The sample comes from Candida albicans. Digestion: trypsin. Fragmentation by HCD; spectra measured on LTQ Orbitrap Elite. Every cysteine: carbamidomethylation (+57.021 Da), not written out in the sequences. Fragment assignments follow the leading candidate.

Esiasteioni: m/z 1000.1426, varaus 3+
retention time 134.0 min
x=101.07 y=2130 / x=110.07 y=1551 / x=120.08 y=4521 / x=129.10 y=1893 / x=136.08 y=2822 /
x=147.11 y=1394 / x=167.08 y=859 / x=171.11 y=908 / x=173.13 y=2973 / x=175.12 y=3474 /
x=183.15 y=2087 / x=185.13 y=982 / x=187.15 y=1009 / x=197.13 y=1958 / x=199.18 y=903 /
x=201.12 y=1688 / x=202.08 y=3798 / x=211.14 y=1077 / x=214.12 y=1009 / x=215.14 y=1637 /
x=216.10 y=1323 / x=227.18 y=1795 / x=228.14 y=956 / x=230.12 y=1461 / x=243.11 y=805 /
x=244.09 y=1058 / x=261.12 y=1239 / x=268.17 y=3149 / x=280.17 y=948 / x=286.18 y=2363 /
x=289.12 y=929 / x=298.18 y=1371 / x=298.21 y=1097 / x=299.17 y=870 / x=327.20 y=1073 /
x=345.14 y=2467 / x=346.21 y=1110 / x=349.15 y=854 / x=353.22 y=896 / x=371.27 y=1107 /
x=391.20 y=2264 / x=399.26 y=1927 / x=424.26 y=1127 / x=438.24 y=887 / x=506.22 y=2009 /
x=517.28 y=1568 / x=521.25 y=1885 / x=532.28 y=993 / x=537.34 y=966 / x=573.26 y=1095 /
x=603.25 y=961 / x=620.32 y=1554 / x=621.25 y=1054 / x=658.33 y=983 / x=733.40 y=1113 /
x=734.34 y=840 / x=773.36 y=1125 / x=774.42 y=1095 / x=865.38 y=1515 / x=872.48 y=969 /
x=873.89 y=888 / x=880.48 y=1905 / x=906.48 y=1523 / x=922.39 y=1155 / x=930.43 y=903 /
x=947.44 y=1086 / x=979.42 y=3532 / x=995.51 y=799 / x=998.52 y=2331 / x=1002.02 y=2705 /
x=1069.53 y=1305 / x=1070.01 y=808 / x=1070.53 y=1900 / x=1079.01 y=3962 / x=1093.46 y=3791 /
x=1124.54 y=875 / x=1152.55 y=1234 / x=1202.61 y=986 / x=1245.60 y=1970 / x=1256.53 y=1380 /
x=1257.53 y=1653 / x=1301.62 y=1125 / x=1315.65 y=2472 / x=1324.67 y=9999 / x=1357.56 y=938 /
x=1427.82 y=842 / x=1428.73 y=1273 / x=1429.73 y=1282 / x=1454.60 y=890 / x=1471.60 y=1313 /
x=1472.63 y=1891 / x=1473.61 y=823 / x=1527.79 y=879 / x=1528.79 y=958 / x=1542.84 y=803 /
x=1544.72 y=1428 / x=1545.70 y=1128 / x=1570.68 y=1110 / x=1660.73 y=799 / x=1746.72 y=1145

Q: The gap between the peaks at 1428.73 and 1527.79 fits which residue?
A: With a residue mass of 99.07, valine (V) matches the gap of 99.06.

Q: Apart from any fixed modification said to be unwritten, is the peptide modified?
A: Modifications to report: none.

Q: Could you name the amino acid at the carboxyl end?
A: Residue: arginine (R).

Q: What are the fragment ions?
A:
y1	175.12
y3	391.20
y4	506.22
y5	621.25
y6	734.34
y7	865.38
y8	922.39
y9	979.42
y10	1093.46
y11	1256.53
y12	1357.56
y13	1471.60
y14	1570.68
b2	202.08
b3	349.15
b12	1315.65
b12++	658.33
b13	1428.73
b14	1527.79
y13-NH3	1454.60
b6-NH3	603.25
b21-NH3++	1124.54
SPL-H2O internal	280.17
SPL internal	298.18
LAI internal	298.21
NLA internal	299.17
IVN internal	327.20
H immonium	110.07
F immonium	120.08
Y immonium	136.08
y11 M+1	1257.53
b13 M+1	1429.73
b14 M+1	1528.79

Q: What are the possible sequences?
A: {"SNFSSPLFHNLAIVNTYNGGMIDDSER": 0.99}